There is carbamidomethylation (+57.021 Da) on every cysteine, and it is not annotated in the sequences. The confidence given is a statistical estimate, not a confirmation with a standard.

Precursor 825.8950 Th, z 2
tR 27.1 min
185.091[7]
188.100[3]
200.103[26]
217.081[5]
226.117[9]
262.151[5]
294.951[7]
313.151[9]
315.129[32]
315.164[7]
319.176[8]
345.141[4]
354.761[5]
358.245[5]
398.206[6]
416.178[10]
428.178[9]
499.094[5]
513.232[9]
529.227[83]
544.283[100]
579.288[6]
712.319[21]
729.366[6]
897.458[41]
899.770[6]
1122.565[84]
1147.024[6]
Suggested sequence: (ac)-AAQDTPGAAPGQPGAGSR
Match confidence: 0.99
PTMs: acetylation on the N-terminus
Molecular formula: C67H107N23O26
Calculated mass: 1649.7758 Da
Precursor mass error: -0.2 ppm
Explained intensity: 84%
From protein: Regulator of G-protein signaling 20 (RGS20, O76081)
Position in protein: 186-203
Precursor neutral mass: 1649.775 Da
Fragment ions: y6 544.283, y13 1122.565, b5 529.227, y10 897.458, internal-AQD 315.129, internal-AQ 200.103, internal-AQDT 416.178, internal-QP 226.117, b3 313.151, b4 428.178, y3 319.176, b2 185.091, y8 729.366, internal-DT 217.081, y2 262.151, internal-QDT 345.141

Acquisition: This one is from Homo sapiens. Fragmented using HCD.